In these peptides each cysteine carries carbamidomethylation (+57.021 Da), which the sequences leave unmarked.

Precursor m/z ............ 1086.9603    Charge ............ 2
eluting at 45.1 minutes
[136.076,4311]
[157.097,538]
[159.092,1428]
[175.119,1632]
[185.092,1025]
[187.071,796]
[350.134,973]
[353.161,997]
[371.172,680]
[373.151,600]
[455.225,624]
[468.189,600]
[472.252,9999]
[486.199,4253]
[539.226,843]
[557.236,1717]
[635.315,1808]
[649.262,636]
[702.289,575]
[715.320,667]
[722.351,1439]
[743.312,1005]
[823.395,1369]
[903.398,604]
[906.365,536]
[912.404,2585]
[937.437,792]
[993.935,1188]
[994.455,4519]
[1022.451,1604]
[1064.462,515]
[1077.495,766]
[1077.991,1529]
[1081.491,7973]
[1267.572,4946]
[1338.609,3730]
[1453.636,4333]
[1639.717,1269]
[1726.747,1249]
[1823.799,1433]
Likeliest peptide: GEYPSWDAWSGNTSYPAER
Certainty: 0.90
Other contenders: -
Mods: none; Molecular formula: C97H129N25O33; Share of listed intensity explained: 91%; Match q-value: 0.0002; From protein: Beta-crystallin A4 (CRYBA4, P11842); Stretches of unproven order: G1-E2, P16-E18
What each peak is:
* 472.252 = y4
* 1081.491 = y10
* 1267.572 = y11
* 994.455 = y9
* 1453.636 = y13
* 136.076 = Imm-Y
* 486.199 = internal-PSWD
* 1338.609 = y12
* 912.404 = y16²⁺
* 635.315 = y5
* 557.236 = internal-PSWDA
* 175.119 = y1
* 722.351 = y6
* 1823.799 = y16
* 159.092 = Imm-W
* 823.395 = y7
* 1639.717 = y14
* 1726.747 = y15
* 993.935 = y17²⁺
* 185.092 = internal-PS
* 743.312 = internal-PSWDAW
* 353.161 = internal-PSW-H2O
* 350.134 = b3
* 187.071 = b2
* 937.437 = y8
* 371.172 = internal-PSW
* 455.225 = y4-NH3
* 903.398 = y16-H2O²⁺
* 373.151 = internal-WDA
* 702.289 = b6-H2O
* 157.097 = internal-PS-CO
* 906.365 = b8
* 1064.462 = y10-NH3

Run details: The sample was obtained from Bos taurus. Sample details: material: lens cortex (laser capture microdissected). For digestion, trypsin was used. Spectra from Q Exactive Plus, fragmentation method HCD.